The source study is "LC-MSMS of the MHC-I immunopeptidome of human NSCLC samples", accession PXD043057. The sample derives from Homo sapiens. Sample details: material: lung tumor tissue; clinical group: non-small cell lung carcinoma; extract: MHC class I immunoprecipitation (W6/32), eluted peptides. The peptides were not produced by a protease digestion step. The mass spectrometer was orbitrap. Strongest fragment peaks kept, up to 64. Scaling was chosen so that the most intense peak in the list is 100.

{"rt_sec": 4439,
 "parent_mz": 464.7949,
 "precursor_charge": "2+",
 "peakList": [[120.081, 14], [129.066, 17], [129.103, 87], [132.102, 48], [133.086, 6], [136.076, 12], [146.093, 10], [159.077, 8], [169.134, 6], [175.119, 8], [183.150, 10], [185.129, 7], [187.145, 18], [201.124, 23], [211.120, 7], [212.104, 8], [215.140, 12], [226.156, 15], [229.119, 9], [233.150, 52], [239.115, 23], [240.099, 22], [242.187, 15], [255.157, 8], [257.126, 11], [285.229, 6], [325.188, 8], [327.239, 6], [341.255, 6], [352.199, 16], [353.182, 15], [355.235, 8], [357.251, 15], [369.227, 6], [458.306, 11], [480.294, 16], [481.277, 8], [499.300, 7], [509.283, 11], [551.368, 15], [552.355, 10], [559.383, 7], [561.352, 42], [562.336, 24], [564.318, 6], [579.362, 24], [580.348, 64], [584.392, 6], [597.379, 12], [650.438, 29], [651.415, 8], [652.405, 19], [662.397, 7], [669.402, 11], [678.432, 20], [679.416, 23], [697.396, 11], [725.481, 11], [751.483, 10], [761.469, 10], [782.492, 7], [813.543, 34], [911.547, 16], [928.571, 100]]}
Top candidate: QQIKVVTI (99%)
From protein: Protein lin-54 homolog (LIN54, Q6MZP7)
Taxon: Homo sapiens
Labelled peaks:
132.102	y1+
215.140	y2-H2O+
233.150	y2+
239.115	b2-H2O+
240.099	b2-NH3+
257.126	b2+
327.239	int(KVV)
341.255	int(IKV)
352.199	b3-H2O+
353.182	b3-NH3+
480.294	b4-H2O+
481.277	b4-NH3+
559.383	y5+
579.362	b5-H2O+
580.348	b5-NH3+
597.379	b5+
678.432	b6-H2O+
679.416	b6-NH3+